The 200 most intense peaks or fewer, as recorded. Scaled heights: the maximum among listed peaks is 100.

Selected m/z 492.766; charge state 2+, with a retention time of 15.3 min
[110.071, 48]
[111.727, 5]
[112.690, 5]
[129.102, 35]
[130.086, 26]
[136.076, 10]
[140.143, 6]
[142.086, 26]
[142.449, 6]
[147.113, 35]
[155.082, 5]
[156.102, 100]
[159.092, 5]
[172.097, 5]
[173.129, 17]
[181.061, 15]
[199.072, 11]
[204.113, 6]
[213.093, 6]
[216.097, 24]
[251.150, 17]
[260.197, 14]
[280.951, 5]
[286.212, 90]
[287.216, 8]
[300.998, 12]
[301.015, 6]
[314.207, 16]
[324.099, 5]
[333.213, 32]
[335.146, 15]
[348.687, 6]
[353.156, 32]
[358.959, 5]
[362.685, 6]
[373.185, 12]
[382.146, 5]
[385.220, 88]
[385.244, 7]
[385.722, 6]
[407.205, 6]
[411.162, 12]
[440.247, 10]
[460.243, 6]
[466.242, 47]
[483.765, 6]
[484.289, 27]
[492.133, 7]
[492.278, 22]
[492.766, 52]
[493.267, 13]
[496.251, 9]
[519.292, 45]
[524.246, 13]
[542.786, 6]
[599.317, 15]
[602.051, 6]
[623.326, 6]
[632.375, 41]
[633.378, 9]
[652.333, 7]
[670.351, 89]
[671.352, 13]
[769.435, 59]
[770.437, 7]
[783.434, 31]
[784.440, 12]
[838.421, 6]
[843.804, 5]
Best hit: SQHLWK[+58.0055]K
Assignment confidence: 0.75
Precursor neutral mass: 983.517 Da
Ions assigned: y1 147.11, y2 333.21, y3 519.29, y4 632.38, y5 769.44, y5++ 385.22, b2 216.10, b3 353.16, b4 466.24, b6 838.42, y1-H2O 129.10, y1-NH3 130.09, b2-NH3 199.07, b3-H2O 335.15, precursor-H2O++ 483.77, precursor++ 492.77, int(HL) 251.15, int(WK[+58.0055]) 373.19, int(HLWK[+58.0055]) 623.33, imm H 110.07, imm W 159.09, y5++ M+1 385.72, precursor++ M+1 493.27, y4 M+1 633.38, y5 M+1 770.44

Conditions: The sample was taken from Frankliniella sp. BIOUG14947-G11. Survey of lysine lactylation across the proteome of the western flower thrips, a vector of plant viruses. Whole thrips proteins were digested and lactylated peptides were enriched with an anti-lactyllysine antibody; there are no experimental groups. Whole thrips ground in liquid nitrogen, urea lysis, TCA precipitation, trypsin digestion, anti-L-lactyllysine antibody immunoaffinity enrichment; nanoLC reversed-phase C18, 60 min gradient, Orbitrap data-dependent MS/MS (HCD). Experimental condition: material: whole insect; extract: anti-lactyllysine immunoaffinity enrichment. The enzyme used for digestion was trypsin. Spectra from Q Exactive HF, fragmentation method HCD.